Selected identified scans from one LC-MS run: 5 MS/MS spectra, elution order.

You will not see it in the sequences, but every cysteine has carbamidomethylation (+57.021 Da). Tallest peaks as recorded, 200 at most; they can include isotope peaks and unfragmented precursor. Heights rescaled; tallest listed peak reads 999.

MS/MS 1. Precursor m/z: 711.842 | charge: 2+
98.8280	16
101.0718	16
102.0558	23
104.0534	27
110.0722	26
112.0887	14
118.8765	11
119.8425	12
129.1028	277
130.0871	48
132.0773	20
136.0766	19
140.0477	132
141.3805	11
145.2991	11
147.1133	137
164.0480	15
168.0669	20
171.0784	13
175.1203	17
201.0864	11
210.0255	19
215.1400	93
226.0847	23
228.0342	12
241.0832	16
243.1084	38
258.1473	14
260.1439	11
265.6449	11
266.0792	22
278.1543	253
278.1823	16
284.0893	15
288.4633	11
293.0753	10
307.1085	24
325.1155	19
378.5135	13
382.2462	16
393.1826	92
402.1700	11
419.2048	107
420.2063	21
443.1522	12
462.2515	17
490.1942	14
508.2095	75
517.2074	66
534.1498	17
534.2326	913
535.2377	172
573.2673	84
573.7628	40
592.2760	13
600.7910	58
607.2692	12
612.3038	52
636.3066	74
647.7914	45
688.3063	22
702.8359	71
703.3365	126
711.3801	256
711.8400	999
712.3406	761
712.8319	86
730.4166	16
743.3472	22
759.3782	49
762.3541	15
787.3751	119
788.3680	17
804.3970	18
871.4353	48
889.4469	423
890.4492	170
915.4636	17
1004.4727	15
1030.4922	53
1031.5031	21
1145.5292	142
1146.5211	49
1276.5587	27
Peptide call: RFDDPGVKDDMK
Chance of being right: 99%
Fragment assignments:
Imm-M: 104.0534
Imm-R-NH3: 112.0887
y1-H2O+: 129.1028
y1-NH3+: 130.0871
y1+: 147.1133
y2-H2O+: 260.1439
y2+: 278.1543
int(PGVK): 382.2462
y3+: 393.1826
b3+: 419.2048
b3+ isotope: 420.2063
y4-H2O+: 490.1942
y4+: 508.2095
b4-NH3+: 517.2074
b4+: 534.2326
b4+ isotope: 535.2377
b10++: 573.2673
int(PGVKDD): 612.3038
y5+: 636.3066
b6+: 688.3063
prec-H2O++: 702.8359
prec++: 711.8400
prec++ isotope: 712.3406
a7+: 759.3782
b7+: 787.3751
y8-H2O+: 871.4353
y8+: 889.4469
y8+ isotope: 890.4492
b8+: 915.4636
y9+: 1004.4727
b9+: 1030.4922
b9+ isotope: 1031.5031
b10+: 1145.5292
b11+: 1276.5587

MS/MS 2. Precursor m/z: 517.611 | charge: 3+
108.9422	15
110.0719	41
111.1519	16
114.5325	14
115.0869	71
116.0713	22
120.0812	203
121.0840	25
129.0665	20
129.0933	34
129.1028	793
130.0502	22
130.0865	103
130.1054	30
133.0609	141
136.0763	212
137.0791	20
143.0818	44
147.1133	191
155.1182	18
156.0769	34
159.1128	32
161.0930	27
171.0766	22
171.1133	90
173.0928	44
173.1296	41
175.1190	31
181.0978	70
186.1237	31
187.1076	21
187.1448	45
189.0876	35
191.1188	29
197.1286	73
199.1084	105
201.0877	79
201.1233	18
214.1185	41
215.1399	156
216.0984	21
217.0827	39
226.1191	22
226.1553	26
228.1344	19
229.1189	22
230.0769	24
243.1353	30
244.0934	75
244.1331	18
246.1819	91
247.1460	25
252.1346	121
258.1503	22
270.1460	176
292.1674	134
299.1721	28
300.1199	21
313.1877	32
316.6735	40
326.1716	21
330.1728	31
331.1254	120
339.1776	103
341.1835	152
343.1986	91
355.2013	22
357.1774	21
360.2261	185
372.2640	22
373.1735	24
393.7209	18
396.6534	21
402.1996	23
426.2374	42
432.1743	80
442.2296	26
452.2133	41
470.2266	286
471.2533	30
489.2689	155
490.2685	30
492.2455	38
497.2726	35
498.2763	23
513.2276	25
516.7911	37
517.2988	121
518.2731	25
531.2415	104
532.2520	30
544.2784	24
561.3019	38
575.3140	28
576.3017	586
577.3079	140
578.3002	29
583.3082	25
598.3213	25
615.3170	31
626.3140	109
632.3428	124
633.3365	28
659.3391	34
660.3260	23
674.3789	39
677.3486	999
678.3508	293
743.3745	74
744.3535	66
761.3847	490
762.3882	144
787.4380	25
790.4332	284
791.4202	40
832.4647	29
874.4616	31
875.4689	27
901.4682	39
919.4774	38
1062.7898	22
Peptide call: YKPTAAEITSENVK
Chance of being right: 99%
Fragment assignments:
int(AA-CO): 115.0869
y1-H2O+: 129.1028
y1-NH3+: 130.0865
y1-H2O+ isotope: 130.1054
Imm-Y: 136.0763
Imm-Y isotope: 137.0791
int(AA): 143.0818
y1+: 147.1133
int(TS-CO): 161.0930
int(TS-H2O): 171.0766
int(PT-CO): 171.1133
int(TA): 173.0928
int(PT-H2O): 181.0978
int(NV-CO): 186.1237
int(IT-CO): 187.1448
int(TS): 189.0876
int(IT-H2O): 197.1286
int(PT): 199.1084
int(AE): 201.0877
int(NV): 214.1185
int(IT): 215.1399
int(EN-CO): 216.0984
int(SE): 217.0827
int(KP): 226.1553
int(EI): 243.1353
int(EN): 244.0934
y2+: 246.1819
int(PTA-H2O): 252.1346
int(PTA): 270.1460
b2+: 292.1674
b6++: 316.6735
y6-H2O++: 330.1728
int(SEN): 331.1254
y6++: 339.1776
int(PTAA): 341.1835
y3-NH3+: 343.1986
y3+: 360.2261
int(TAAE): 373.1735
int(TSEN): 432.1743
int(PTAAE): 470.2266
y4-H2O+: 471.2533
y4+: 489.2689
y4+ isotope: 490.2685
b5-NH3+: 544.2784
b5+: 561.3019
y5+: 576.3017
y5+ isotope: 577.3079
int(PTAAEI): 583.3082
b6-NH3+: 615.3170
b6+: 632.3428
y6-H2O+: 659.3391
y6-NH3+: 660.3260
y6+: 677.3486
y6+ isotope: 678.3508
b7-H2O+: 743.3745
b7-NH3+: 744.3535
b7+: 761.3847
b7+ isotope: 762.3882
y7+: 790.4332
b8+: 874.4616
b8+ isotope: 875.4689
y8-H2O+: 901.4682
y8+: 919.4774

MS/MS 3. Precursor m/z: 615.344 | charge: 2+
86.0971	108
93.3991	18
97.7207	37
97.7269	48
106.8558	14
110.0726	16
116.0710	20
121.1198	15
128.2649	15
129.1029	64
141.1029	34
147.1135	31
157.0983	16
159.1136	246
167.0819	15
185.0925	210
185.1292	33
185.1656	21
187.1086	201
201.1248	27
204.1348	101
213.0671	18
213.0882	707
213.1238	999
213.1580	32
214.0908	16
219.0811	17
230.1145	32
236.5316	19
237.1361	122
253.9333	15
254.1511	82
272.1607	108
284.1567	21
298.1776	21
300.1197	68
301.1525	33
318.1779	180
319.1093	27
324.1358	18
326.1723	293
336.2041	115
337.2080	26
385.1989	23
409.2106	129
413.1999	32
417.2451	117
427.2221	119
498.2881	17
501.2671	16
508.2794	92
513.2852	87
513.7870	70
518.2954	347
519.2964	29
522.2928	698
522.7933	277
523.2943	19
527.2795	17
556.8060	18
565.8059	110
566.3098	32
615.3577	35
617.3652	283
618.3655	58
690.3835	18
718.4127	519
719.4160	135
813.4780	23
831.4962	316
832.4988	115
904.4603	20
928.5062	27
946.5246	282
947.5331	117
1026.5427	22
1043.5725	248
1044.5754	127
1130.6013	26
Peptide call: VSPDLTVTVNGK
Chance of being right: 99%
Fragment assignments:
Imm-L/I: 86.0971
y1-H2O+: 129.1029
y1+: 147.1135
int(SP-CO): 157.0983
a2+: 159.1136
int(SP-H2O): 167.0819
int(SP): 185.0925
b2+: 187.1086
int(TV): 201.1248
y2+: 204.1348
int(PD): 213.0882
int(PD) isotope: 214.0908
int(SPD): 300.1197
y3-NH3+: 301.1525
y3+: 318.1779
int(PDL): 326.1723
y4+: 417.2451
int(PDLT): 427.2221
y5-NH3+: 501.2671
y10-H2O++: 513.2852
y10-H2O++ isotope: 513.7870
y5+: 518.2954
y5+ isotope: 519.2964
y10++: 522.2928
y10++ isotope: 522.7933
y10++ 2nd isotope: 523.2943
y11-H2O++: 556.8060
y11++: 565.8059
y11++ isotope: 566.3098
y6+: 617.3652
y6+ isotope: 618.3655
y7+: 718.4127
y7+ isotope: 719.4160
y8-H2O+: 813.4780
y8+: 831.4962
y8+ isotope: 832.4988
y9-H2O+: 928.5062
y9+: 946.5246
y9+ isotope: 947.5331
b10+: 1026.5427
y10+: 1043.5725
y10+ isotope: 1044.5754
y11+: 1130.6013

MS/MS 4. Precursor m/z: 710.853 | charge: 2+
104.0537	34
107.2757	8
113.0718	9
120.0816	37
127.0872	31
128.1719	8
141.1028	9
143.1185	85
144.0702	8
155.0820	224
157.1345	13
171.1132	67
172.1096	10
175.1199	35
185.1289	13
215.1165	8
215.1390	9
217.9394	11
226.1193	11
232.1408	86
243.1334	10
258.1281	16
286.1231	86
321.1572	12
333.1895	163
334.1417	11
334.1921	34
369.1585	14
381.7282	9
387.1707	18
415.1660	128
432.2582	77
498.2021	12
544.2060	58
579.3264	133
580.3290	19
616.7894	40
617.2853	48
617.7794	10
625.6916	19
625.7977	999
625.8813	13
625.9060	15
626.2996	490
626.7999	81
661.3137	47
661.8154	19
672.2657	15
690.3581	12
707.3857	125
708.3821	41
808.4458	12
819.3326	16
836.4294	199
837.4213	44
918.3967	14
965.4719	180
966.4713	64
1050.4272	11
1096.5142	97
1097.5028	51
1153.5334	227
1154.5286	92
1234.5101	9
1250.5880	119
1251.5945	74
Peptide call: VAPGMEEQFVTGR
Chance of being right: 99%
Fragment assignments:
Imm-M: 104.0537
Imm-F: 120.0816
int(PG-CO): 127.0872
a2+: 143.1185
int(PG): 155.0820
b2+: 171.1132
y1+: 175.1199
y2-NH3+: 215.1165
int(APG): 226.1193
y2+: 232.1408
int(PGM): 286.1231
y3+: 333.1895
y3+ isotope: 334.1921
int(PGME): 415.1660
y4+: 432.2582
int(PGMEE): 544.2060
y5+: 579.3264
y5+ isotope: 580.3290
y11-H2O++: 616.7894
y11-NH3++: 617.2853
y11++: 625.7977
y11++ isotope: 626.2996
y11++ 2nd isotope: 626.7999
y12++: 661.3137
y12++ isotope: 661.8154
int(PGMEEQ): 672.2657
y6-NH3+: 690.3581
y6+: 707.3857
y7+: 836.4294
y8+: 965.4719
y8+ isotope: 966.4713
y9+: 1096.5142
y10+: 1153.5334
y10+ isotope: 1154.5286
y11+: 1250.5880
y11+ isotope: 1251.5945

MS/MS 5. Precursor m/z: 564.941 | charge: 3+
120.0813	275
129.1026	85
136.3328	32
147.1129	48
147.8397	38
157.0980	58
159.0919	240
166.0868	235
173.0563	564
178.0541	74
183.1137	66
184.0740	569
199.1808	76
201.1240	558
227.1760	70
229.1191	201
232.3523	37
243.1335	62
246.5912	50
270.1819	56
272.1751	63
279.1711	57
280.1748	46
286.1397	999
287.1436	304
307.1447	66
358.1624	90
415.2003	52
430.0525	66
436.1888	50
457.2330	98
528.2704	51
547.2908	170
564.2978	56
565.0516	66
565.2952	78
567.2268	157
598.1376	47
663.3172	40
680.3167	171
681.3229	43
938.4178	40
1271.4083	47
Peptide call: DLEVWIEQLMECK
Chance of being right: 99%
Fragment assignments:
y1-H2O+: 129.1026
y1+: 147.1129
Imm-W: 159.0919
a2+: 201.1240
b2+: 229.1191
y2+: 307.1447
b3+: 358.1624
int(EVW): 415.2003
y3+: 436.1888
b4+: 457.2330
y4+: 567.2268
y5+: 680.3167
y5+ isotope: 681.3229

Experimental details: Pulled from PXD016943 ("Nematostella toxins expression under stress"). Sample organism: Nematostella vectensis. Experimental condition: material: whole polyps (3 females pooled); strain: North Carolina population; treatment: control (20 °C, normal conditions). Proteolysis: trypsin. Run on Q Exactive, fragmented with HCD.